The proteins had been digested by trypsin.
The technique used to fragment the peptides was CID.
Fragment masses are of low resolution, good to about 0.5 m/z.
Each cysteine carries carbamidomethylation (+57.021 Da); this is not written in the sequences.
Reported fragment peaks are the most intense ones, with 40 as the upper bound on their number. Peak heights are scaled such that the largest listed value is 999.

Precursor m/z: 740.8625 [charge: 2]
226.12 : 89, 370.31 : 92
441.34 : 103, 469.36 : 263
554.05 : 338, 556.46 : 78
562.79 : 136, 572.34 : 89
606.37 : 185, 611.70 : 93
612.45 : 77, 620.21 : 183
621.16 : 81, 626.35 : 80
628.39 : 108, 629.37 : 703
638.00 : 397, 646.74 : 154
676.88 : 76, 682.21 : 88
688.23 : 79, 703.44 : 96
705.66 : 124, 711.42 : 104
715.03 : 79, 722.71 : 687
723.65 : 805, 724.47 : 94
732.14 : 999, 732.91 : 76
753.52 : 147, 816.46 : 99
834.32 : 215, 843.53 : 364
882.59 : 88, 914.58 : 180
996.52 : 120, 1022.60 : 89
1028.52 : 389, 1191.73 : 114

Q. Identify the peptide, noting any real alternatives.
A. STTYNATIGMATNK(+8.01)
Confidence in the match: 99%
Not ruled out: nothing close

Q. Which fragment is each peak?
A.
mz,ion
370.31,y_3
441.34,y_4
572.34,y_5
629.37,y_6
843.53,y_8
914.58,y_9
1028.52,y_10
1191.73,y_11
638.00,y_12-18^2
620.21,b_6-18
1022.60,b_10-18
711.42,a_7
732.14,p-18^2
621.16,b_6-18 M+1

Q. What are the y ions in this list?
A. y3, y4, y5, y6, y8, y9, y10 and y11.

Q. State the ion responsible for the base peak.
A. Peak at m/z 732.14, assigned p-18^2: the whole peptide after loss of water.